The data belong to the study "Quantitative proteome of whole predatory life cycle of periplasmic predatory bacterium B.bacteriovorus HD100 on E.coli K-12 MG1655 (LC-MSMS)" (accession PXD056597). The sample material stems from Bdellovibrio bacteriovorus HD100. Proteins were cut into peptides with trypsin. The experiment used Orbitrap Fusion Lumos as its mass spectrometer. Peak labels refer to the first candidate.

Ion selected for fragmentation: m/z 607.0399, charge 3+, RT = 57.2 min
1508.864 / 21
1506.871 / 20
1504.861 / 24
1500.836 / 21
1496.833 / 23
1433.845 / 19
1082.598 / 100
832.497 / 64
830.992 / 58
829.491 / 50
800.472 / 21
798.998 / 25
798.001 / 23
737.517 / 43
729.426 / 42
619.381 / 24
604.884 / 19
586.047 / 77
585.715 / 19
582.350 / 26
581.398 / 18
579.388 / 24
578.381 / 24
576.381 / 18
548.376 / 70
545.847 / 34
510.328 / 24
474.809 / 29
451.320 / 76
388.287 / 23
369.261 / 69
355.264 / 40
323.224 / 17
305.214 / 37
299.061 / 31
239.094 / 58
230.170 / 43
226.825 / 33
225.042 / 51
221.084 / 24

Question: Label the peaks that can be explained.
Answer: y1 451.320, y3 729.426, y4 800.472, y7 1082.598, b1 737.517, b1 2+ 369.261, b3 2+ 474.809, b4 2+ 510.328, b5 2+ 545.847, b6 2+ 619.381, whole tag 305.214

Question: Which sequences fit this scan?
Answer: (tmtpro)-K(tmtpro)PNAAFMK(tmtpro) (almost certain, 99%)

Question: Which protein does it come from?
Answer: DM2 domain-containing protein (Bd1337, Q6MNC2), residues 59 to 66.

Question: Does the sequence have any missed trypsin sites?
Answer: None were missed.

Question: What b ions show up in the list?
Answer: b1, b3, b4, b5 and b6.

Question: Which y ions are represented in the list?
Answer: y1, y3, y4 and y7.